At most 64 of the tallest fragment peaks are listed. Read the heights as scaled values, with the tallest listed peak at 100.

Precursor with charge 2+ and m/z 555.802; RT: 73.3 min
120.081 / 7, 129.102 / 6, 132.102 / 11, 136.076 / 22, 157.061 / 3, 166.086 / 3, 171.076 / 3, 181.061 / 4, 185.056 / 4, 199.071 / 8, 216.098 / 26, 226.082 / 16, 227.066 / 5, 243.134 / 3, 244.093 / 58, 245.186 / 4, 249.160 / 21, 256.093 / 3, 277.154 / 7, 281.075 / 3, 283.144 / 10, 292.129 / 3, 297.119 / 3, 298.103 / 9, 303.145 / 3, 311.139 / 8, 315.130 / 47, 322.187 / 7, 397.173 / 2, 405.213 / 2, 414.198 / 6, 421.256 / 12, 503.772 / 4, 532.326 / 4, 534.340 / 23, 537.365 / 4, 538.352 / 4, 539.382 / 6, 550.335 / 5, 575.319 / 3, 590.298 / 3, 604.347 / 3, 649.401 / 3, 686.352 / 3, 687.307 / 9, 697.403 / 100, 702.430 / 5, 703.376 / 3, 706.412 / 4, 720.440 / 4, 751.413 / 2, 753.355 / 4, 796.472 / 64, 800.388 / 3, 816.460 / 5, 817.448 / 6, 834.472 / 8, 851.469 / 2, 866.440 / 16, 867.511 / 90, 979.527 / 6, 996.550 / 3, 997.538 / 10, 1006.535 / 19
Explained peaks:
immonium F 120.081
immonium Y 136.076
y(1) 166.086
a(2) 216.098
b(2)-H2O 226.082
b(2)-NH3 227.066
b(2) 244.093
b(3)-H2O 297.119
b(3)-NH3 298.103
b(3) 315.130
y(2) 322.187
b(4)-NH3 397.173
b(4) 414.198
y(3) 421.256
YLVR internal 532.326
y(4) 534.340
y(5) 697.403
y(6) 796.472
y(7) 867.511
y(8)-NH3 979.527
y(8) 996.550
Sequence: NEAVYLVRF - very strong
PTMs: none
Molecular formula: C52H79N13O14
Calculated monoisotopic mass: 1109.5869 Da
Explained intensity: 68%
Backbone bonds with an ion: 8 of 8
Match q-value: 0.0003
Protein's organism: Homo sapiens
Neutral mass: 1109.589 Da
Order taken from the database: none
Probably co-isolated: IYQKAFDLI (2+), giving y(1) 132.102, y(2) 245.186, b(2) 277.154, b(3) 405.213, b(5) 604.347, y(6) 706.412, b(6) 751.413, y(7) 834.472, b(7) 866.440, y(8) 997.538

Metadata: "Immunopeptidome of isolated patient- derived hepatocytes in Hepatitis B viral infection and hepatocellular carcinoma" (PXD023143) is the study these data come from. Sample: Homo sapiens. Conditions of this sample: extract: HLA-I bound peptides (immunoprecipitation). Protease digestion: not performed. Mass spectrometer Orbitrap Fusion Lumos, fragmentation HCD.